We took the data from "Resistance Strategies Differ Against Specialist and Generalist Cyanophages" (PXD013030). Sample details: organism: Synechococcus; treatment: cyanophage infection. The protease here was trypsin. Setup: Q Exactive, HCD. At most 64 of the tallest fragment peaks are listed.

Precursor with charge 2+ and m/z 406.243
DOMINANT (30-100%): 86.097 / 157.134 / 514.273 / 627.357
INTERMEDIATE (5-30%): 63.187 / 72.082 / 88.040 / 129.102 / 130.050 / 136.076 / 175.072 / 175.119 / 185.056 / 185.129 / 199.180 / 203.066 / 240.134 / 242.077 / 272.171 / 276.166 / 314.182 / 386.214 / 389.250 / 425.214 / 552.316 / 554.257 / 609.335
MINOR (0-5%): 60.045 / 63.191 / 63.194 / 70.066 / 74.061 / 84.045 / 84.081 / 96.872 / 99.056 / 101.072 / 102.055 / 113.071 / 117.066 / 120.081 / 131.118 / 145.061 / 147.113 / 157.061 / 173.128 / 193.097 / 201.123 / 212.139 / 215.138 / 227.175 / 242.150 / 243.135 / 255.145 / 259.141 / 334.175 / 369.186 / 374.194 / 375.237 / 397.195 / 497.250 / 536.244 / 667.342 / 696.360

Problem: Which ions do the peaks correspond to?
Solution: 70.066 Imm-P, 84.045 Imm-Q-NH3, 86.097 Imm-L/I, 101.072 Imm-Q, 157.134 a2, 175.119 y1, 185.129 b2, 199.180 int. LI-CO, 227.175 int. LI, 242.150 int. IQ, 255.145 y2-NH3, 272.171 y2, 314.182 y5^2, 369.186 y3-NH3, 386.214 y3, 497.250 y4-NH3, 514.273 y4, 627.357 y5

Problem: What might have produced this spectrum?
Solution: ALIQNPR (99%)

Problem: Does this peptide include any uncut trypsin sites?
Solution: Zero.

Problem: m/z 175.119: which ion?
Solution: At m/z 175.119 the ion is y1, which denotes the last residue (R), charge 1+.

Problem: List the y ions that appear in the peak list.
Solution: y1, y2, y3, y4 and y5.

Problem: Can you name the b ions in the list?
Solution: b2.